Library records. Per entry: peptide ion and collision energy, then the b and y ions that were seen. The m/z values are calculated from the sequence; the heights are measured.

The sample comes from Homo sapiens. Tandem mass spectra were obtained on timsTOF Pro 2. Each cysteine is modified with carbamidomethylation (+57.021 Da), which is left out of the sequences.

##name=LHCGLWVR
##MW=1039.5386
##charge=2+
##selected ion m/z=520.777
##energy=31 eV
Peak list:
251.150, 31 b2+
411.181, 31 b3+
460.267, 25 y3+
468.202, 24 b4+
573.351, 13 y4+
630.372, 59 y5+
790.403, 100 y6+
866.434, 28 b7+
927.462, 24 y7+

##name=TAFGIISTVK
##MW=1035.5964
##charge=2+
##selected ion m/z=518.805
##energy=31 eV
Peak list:
377.182, 33 b4+
434.261, 44 y4+
547.345, 55 y5+
717.451, 100 y7+
864.519, 95 y8+
935.556, 12 y9+

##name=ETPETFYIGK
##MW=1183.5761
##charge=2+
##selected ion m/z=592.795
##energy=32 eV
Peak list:
231.098, 100 b2+
317.218, 57 y3+
480.282, 56 y4+
728.398, 89 y6+
857.440, 48 y7+
954.493, 43 y8+

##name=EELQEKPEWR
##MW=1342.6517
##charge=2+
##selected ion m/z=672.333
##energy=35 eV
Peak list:
372.177, 78 b3+
587.294, 100 y4+
715.389, 93 y5+
844.431, 17 y6+
972.490, 38 y7+
983.468, 22 b8+

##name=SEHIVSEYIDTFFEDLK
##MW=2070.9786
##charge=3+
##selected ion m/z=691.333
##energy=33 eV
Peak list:
467.225, 30 b4+
653.325, 99 b6+
798.403, 49 y6+
899.451, 100 y7+
945.431, 68 b8+
1014.478, 94 y8+

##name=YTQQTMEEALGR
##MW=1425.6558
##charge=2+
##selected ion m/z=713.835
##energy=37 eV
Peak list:
265.118, 30 b2+
345.224, 23 y3+
393.177, 30 b3+
416.262, 61 y4+
521.235, 18 b4+
545.304, 24 y5+
622.283, 51 b5+
674.347, 14 y6+
753.324, 25 b6+
805.387, 76 y7+
882.366, 12 b7+
906.435, 100 y8+
1011.409, 12 b8+
1034.494, 70 y9+
1082.446, 15 b9+
1162.552, 41 y10+
1263.600, 25 y11+